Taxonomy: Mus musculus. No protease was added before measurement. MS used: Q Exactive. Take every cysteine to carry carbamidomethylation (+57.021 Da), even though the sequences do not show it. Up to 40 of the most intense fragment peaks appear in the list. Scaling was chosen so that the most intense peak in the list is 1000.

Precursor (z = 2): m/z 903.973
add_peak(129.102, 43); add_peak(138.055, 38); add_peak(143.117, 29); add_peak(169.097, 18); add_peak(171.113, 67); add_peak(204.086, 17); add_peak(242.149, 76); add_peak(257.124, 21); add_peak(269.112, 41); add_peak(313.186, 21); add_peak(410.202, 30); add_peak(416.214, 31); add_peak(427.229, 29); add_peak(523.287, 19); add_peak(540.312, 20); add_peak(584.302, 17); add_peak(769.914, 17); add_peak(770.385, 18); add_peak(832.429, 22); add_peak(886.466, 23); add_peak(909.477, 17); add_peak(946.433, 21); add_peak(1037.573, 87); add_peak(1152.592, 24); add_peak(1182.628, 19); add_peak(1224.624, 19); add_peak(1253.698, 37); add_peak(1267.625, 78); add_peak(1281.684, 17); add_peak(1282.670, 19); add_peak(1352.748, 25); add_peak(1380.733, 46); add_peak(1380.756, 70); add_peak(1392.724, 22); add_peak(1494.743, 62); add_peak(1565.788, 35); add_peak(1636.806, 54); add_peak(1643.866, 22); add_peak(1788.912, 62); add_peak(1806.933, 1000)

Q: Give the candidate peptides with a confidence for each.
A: VAAANIDDKRQVVSASY, probability 99%

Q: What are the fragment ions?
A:
143.117	a2
171.113	b2
242.149	b3
257.124	internal AAN
269.112	y2
313.186	b4
410.202	b5-NH3
427.229	b5
523.287	b6-NH3
540.312	b6
769.914	b15^2
909.477	y8
1037.573	y9
1152.592	y10
1182.628	b11
1253.698	a12
1267.625	y11
1281.684	b12
1380.756	b13
1494.743	y13
1565.788	y14
1806.933	precursor

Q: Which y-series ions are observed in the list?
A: y2, y8, y9, y10, y11, y13 and y14.